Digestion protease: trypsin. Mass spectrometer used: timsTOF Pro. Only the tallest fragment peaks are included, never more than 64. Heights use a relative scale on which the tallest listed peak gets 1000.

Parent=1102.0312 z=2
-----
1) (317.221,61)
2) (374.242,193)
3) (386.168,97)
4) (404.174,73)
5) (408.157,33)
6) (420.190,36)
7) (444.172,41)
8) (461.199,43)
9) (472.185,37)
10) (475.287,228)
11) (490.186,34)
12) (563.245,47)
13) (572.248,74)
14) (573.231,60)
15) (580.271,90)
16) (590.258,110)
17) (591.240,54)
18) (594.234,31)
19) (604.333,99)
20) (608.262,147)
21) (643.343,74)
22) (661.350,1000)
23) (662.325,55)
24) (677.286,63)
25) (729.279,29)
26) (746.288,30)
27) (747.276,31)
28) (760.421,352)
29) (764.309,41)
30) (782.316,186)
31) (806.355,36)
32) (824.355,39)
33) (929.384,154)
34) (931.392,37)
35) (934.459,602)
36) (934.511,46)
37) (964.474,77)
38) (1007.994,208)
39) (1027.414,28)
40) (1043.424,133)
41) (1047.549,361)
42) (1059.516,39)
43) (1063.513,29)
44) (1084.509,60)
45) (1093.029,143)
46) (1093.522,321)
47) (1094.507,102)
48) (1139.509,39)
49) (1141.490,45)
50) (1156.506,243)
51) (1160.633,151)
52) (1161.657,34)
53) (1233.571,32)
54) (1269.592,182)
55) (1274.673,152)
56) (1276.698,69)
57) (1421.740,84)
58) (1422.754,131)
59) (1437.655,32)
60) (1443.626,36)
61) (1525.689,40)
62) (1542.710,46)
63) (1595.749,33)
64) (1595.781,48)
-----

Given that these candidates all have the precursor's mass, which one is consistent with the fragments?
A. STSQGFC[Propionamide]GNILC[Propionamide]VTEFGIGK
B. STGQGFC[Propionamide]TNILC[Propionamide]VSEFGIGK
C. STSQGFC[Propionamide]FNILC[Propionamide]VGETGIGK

C, sequence STSQGFC[Propionamide]FNILC[Propionamide]VGETGIGK. How many b and y ions match? 10 for A, 3 for B and 24 for C.

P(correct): 0.99
Fragment assignments:
317.221,y3
374.242,y4
386.168,b4-H2O
404.174,b4
420.190,int(SQGF)
444.172,b5-NH3
461.199,b5
475.287,y5
580.271,a6
590.258,b6-H2O
591.240,b6-NH3
604.333,y6
608.262,b6
643.343,y7-H2O
661.350,y7
760.421,y8
764.309,b7-H2O
782.316,b7
929.384,b8
934.459,y9
964.474,y17++
1007.994,y18++
1043.424,b9
1047.549,y10
1093.029,p-H2O++
1093.522,p-NH3++
1156.506,b10
1160.633,y11
1269.592,b11
1274.673,y12
1421.740,y13
1422.754,y13 isotope
1443.626,b12
1525.689,b13-NH3
1542.710,b13
1595.781,y14